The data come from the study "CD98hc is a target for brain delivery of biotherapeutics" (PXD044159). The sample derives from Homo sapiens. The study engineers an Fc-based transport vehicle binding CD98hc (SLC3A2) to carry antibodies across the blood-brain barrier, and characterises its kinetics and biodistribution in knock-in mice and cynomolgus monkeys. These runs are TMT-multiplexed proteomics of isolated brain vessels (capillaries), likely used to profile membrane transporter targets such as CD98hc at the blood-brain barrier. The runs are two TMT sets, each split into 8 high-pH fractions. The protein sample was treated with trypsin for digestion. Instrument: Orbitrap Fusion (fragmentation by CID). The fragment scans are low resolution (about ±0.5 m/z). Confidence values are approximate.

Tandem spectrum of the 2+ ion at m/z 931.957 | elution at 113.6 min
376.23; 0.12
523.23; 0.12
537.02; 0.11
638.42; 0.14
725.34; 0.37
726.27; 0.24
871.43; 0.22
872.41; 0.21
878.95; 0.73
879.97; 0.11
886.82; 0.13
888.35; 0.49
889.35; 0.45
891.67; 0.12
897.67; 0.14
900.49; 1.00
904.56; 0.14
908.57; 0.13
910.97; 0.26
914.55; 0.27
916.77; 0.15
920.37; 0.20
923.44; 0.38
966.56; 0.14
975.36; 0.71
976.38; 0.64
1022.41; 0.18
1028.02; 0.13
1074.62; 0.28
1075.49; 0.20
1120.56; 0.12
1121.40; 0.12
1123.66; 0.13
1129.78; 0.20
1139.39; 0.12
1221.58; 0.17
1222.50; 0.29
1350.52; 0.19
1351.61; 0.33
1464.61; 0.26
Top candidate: NEGVIEFVSYSDM(+15.99)K(+229.16) [99%]
Mods: oxidation on M13 and a TMT 6/10/11-plex tag on K14
Calculated mass: 1861.8971 Da
Matched intensity: 29%
Bond coverage: 7 of 13
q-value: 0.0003
Protein's organism: Homo sapiens
Observed mass: 1861.899 Da
Stretches of unproven order: N1-I5, V8-Y10
Assignments:
376.23; 0.12 "y1"
523.23; 0.12 "y2"
537.02; 0.11 "?"
638.42; 0.14 "y3"
725.34; 0.37 "y4"
726.27; 0.24 "?"
871.43; 0.22 "b8-NH3 or y5-NH3"
872.41; 0.21 "?"
878.95; 0.73 "?"
879.97; 0.11 "?"
886.82; 0.13 "?"
888.35; 0.49 "y5 or b8"
889.35; 0.45 "?"
891.67; 0.12 "?"
897.67; 0.14 "?"
900.49; 1.00 "?"
904.56; 0.14 "?"
908.57; 0.13 "?"
910.97; 0.26 "?"
914.55; 0.27 "?"
916.77; 0.15 "?"
920.37; 0.20 "?"
923.44; 0.38 "?"
966.56; 0.14 "?"
975.36; 0.71 "y6 or b9"
976.38; 0.64 "?"
1022.41; 0.18 "?"
1028.02; 0.13 "?"
1074.62; 0.28 "y7"
1075.49; 0.20 "y7+i"
1120.56; 0.12 "?"
1121.40; 0.12 "?"
1123.66; 0.13 "?"
1129.78; 0.20 "?"
1139.39; 0.12 "?"
1221.58; 0.17 "y8"
1222.50; 0.29 "?"
1350.52; 0.19 "y9"
1351.61; 0.33 "?"
1464.61; 0.26 "?"